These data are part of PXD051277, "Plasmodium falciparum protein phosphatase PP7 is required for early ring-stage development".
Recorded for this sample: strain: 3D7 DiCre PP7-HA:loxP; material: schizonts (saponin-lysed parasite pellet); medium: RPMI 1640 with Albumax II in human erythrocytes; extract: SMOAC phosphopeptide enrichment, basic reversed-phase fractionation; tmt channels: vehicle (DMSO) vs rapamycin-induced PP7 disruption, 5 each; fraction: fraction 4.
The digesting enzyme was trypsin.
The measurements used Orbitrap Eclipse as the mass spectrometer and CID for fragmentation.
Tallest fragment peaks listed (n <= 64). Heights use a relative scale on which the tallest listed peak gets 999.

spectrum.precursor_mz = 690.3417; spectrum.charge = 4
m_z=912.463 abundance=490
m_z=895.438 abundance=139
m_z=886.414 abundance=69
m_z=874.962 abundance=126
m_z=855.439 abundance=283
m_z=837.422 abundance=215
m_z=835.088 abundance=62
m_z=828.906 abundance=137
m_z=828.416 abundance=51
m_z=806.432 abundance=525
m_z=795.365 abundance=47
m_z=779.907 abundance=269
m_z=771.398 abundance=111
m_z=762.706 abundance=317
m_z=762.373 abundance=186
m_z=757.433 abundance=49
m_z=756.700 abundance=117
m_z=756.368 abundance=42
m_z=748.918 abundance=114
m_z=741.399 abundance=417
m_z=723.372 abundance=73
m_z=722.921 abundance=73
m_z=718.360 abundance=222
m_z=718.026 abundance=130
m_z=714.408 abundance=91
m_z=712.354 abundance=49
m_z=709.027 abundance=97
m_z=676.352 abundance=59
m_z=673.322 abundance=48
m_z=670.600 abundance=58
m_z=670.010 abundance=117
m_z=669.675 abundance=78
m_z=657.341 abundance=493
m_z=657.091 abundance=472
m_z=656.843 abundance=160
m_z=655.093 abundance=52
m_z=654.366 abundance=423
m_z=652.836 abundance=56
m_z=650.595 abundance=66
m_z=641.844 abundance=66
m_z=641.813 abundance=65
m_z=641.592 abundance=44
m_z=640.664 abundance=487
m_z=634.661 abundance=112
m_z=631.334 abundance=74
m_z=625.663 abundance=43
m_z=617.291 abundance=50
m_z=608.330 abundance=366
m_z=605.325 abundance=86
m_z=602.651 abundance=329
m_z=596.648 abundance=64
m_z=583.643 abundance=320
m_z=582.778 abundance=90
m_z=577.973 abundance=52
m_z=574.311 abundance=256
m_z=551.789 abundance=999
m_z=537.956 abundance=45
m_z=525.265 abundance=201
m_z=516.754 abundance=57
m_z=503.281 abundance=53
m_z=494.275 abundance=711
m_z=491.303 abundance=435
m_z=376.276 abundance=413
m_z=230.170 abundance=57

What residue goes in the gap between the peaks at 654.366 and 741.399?
The interval measures 87.033 and matches serine (S), residue mass 87.032.

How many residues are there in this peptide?
It contains 20 residues.

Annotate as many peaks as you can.
376.28 -> y1, 491.30 -> y2, 654.37 -> y3, 741.40 -> y4, 855.44 -> y5, 912.46 -> y6, 525.27 -> y7^2, 582.78 -> y8^2, 886.41 -> y13^2, 494.28 -> b7^2, 551.79 -> b8^2, 608.33 -> b9^2, 714.41 -> b11^2, 673.32 -> b16^3, 895.44 -> y6-17, 516.75 -> y7-17^2, 617.29 -> y9-98^2, 723.37 -> y11-98^2, 779.91 -> y12-98^2, 748.92 -> b12-98^2, 806.43 -> b13-98^2, 874.96 -> b14-98^2, 230.17 -> intact tag

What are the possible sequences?
[+229.1629]-GRTNTLDDIIVS[+79.9663]DHGNSYDK[+229.1629], very high, 99%

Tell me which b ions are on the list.
b7, b8, b9, b11 and b16.

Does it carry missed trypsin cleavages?
Missed cleavages: 1; C-terminal to R2.

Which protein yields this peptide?
Uncharacterized protein (PF3D7_0212500, O96205), residues 2809 to 2828.

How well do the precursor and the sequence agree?
Theoretical m/z = 690.3417, thus error = 0.0 ppm.